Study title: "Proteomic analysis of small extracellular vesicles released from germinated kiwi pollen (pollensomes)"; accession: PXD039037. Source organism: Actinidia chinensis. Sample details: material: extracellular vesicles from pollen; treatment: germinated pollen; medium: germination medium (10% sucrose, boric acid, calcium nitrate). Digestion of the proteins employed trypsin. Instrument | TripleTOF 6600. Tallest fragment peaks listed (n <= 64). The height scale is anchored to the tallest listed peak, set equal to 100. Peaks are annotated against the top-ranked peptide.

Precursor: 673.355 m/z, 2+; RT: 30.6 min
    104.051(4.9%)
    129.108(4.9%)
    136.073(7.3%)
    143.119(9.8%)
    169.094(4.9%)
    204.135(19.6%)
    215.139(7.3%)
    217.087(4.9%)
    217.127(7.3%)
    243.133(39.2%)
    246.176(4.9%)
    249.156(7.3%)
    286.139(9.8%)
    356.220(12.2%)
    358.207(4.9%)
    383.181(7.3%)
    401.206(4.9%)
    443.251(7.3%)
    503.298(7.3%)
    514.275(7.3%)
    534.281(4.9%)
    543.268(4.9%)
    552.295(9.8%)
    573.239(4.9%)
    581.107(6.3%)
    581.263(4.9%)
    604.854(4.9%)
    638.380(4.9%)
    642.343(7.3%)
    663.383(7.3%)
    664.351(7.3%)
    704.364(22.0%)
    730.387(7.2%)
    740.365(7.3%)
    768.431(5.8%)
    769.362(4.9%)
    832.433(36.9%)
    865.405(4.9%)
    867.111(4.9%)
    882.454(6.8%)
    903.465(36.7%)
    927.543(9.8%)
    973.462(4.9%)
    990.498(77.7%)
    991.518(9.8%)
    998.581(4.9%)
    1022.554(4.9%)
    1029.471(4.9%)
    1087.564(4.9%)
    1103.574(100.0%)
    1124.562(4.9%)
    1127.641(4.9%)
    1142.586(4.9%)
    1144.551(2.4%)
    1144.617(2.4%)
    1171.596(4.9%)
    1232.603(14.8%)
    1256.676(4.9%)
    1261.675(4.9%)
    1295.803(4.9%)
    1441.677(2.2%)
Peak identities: 204.135 y2, 503.298 y4, 704.364 y6, 832.433 y7, 903.465 y8, 990.498 y9, 1103.574 y10, 552.295 y10^2+, 1232.603 y11, 243.133 b2, 356.220 b3, 443.251 b4, 642.343 b6, 1142.586 b10, 973.462 y9-NH3, 1124.562 b10-H2O, 215.139 a2, 664.351 p-H2O^2+
First choice: IEISAQNSWIGK
Reliability: 0.99
Other candidates: none found
Modifications: none | Calculated mass: 1344.7038 Da | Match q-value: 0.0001 | Protein match: Triosephosphate isomerase (CEY00_Acc07276, A0A2R6RBQ8)